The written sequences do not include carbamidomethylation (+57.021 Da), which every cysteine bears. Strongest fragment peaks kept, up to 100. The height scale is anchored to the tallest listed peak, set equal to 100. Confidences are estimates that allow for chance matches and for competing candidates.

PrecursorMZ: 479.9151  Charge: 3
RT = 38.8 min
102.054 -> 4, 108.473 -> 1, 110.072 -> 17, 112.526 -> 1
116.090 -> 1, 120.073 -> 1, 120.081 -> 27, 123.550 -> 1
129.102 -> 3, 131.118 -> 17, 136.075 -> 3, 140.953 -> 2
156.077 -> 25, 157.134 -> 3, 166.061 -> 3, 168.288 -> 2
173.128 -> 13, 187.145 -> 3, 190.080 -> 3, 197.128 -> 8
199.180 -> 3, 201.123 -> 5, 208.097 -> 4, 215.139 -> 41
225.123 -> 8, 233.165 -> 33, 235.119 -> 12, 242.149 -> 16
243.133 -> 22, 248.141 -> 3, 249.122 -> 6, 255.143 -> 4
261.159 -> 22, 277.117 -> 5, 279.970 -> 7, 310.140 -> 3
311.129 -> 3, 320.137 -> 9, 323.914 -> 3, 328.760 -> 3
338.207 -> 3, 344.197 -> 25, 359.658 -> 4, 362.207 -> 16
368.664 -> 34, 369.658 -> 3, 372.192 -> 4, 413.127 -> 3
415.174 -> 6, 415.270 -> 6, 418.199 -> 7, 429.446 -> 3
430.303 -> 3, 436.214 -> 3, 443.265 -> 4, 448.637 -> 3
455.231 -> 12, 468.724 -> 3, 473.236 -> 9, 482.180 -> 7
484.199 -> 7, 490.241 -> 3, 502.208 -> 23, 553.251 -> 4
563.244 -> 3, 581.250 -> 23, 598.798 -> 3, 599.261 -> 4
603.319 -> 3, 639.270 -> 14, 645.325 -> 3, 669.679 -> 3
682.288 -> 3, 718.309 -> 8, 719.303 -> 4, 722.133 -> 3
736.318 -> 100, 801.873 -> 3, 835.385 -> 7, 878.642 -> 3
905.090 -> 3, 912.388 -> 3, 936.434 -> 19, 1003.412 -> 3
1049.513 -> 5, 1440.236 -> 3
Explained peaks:
* 156.077 = y1 +H
* 255.143 = y2 +V
* 415.174 = y3 +C
* 502.208 = y4 +S
* 639.270 = y5 +H
* 320.137 = y5^2+
* 736.318 = y6 +P
* 368.664 = y6^2+
* 835.385 = y7 +V
* 418.199 = y7^2+
* 936.434 = y8 +T
* 468.724 = y8^2+
* 1049.513 = y9 +L
* 598.798 = y10^2+ +F
* 242.149 = b2 +LQ
* 484.199 = y4-H2O
* 311.129 = y5-H2O^2+
* 718.309 = y6-H2O
* 359.658 = y6-H2O^2+
* 225.123 = b2-NH3
* 372.192 = b3-NH3
* 173.128 = internal-TV-CO
* 187.145 = internal-LT-CO
* 197.128 = internal-VP
* 201.123 = internal-TV
* 215.139 = internal-LT
* 233.165 = internal-FL-CO
* 235.119 = internal-PH
* 261.159 = internal-FL
* 344.197 = internal-FLT-H2O
* 362.207 = internal-FLT
* 482.180 = internal-PHSC
* 581.250 = internal-PHSCV
* 110.072 = immonium H
* 120.081 = immonium F
Peptide: LQFLTVPHSCVH (prob. 99%)
PTMs: only the fixed ones | Precursor error: +0.0 ppm | Share of listed intensity explained: 73%

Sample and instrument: Sample details: run type: standard. Precursor fragmentation: HCD. Source: synthetic peptides.